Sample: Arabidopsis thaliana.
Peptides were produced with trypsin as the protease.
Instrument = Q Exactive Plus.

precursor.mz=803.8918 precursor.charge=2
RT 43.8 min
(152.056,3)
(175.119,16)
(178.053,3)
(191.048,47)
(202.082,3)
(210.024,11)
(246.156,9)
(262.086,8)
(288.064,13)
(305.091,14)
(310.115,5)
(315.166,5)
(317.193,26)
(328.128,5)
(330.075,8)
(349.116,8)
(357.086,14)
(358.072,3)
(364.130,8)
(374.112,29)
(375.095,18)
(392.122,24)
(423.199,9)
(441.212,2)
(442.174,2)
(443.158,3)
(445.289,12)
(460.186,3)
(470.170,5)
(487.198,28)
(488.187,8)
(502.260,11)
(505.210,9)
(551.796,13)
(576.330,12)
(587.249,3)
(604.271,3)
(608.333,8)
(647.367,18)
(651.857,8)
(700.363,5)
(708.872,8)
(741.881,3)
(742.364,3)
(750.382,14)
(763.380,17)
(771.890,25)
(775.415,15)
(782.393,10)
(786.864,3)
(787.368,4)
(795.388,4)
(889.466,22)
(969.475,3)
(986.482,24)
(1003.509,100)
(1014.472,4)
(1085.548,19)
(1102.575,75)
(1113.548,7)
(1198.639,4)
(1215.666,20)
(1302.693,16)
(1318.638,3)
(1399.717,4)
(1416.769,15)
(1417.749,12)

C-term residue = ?
Arginine [R].

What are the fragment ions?
1003.509,y9
1102.575,y10
191.048,b1
374.112,b3-H2O
487.198,b4-H2O
317.193,y3
771.890,prec-CH4SO(2+)
986.482,y9-NH3
392.122,b3
889.466,y8
1215.666,y11
1085.548,y10-NH3
375.095,b3-NH3
647.367,y6
175.119,y1
1302.693,y12
775.415,y7
305.091,b2
551.796,y10(2+)
288.064,b2-NH3
445.289,y4
576.330,y5
502.260,y9(2+)
505.210,b4
246.156,y2
364.130,a3
488.187,b4-NH3
708.872,y13(2+)
651.857,y12(2+)
608.333,y11(2+)
328.128,b3-CH4SO
700.363,y13-NH3(2+)
315.166,internal NSL
1198.639,y11-NH3
1399.717,y13-NH3
795.388,prec-NH3(2+)
202.082,internal NS
604.271,b5
587.249,b5-NH3
441.212,b4-CH4SO

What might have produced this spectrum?
[Carbamyl]-M[Oxidation]NSLVNNQAMKAAR [0.90]